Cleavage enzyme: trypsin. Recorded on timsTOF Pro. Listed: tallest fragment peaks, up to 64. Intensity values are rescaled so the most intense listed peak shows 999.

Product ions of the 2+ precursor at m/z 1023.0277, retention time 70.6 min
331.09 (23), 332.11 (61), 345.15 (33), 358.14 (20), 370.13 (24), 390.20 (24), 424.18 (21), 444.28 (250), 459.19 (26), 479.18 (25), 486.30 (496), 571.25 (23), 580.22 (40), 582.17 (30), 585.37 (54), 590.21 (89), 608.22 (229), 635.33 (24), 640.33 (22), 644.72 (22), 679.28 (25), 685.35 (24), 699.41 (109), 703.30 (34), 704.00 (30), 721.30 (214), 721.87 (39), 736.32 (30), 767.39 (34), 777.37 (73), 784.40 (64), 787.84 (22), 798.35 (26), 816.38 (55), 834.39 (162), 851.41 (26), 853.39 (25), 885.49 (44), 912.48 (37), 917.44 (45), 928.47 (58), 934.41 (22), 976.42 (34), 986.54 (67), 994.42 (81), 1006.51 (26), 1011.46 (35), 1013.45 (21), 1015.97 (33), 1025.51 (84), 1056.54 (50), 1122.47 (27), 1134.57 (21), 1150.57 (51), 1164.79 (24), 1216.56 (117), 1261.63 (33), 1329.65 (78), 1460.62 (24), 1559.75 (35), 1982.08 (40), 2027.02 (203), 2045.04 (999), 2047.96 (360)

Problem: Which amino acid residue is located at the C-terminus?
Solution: Arginine, i.e. R.

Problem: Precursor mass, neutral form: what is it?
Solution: In daltons, 2044.041, from (m/z − 1.00728) × 2.

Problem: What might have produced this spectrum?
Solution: ILNENTVQM[Oxidation]TWNVPLTR - confident

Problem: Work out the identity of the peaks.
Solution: y4 at 486.30 | y5 at 585.37 | b6 at 685.35 | y6 at 699.41 | b7-NH3 at 767.39 | y7 at 885.49 | b8 at 912.48 | y8 at 986.54 | y10 at 1261.63 | b13 at 1559.75 | parent at 2045.04